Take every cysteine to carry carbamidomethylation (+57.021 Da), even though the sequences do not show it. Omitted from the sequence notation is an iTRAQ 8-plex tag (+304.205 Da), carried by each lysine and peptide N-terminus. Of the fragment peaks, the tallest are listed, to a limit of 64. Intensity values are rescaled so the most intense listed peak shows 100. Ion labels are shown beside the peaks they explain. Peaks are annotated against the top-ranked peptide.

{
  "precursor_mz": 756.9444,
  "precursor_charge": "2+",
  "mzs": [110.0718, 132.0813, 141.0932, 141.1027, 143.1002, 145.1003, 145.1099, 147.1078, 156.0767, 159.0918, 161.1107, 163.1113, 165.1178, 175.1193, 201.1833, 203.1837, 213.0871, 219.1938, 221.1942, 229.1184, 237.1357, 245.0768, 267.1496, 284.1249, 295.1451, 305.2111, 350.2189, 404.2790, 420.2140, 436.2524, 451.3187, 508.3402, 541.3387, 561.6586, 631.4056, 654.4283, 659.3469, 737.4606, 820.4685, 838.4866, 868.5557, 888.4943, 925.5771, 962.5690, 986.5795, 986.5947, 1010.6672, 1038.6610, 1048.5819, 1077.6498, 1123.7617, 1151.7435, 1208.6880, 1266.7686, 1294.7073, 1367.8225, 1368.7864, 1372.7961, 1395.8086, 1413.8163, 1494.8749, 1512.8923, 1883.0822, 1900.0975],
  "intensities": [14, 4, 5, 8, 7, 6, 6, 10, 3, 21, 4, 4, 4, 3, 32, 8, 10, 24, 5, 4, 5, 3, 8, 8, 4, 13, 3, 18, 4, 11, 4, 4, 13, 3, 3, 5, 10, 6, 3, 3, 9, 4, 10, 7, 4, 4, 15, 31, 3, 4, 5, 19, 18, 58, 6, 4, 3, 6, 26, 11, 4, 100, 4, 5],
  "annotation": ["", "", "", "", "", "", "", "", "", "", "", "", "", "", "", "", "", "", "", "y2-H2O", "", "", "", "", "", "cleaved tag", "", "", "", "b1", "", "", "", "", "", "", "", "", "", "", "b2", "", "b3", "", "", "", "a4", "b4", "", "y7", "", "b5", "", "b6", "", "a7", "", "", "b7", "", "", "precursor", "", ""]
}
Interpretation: MKGLIDEV
Est. probability: 99%
Close rivals: nothing close
Backbone bonds with an ion: 7 of 7 | Residues the ladder does not order: none

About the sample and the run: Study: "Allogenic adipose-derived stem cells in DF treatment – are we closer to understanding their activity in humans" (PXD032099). The sample originates from Homo sapiens. The sample: material: wound scraping; clinical group: neuropathic diabetic foot ulcer. The proteins had been digested by trypsin. Mass spectrometer: Q Exactive. The peak lists were processed by MaxQuant, which moves fragments of known charge to their 1+ m/z.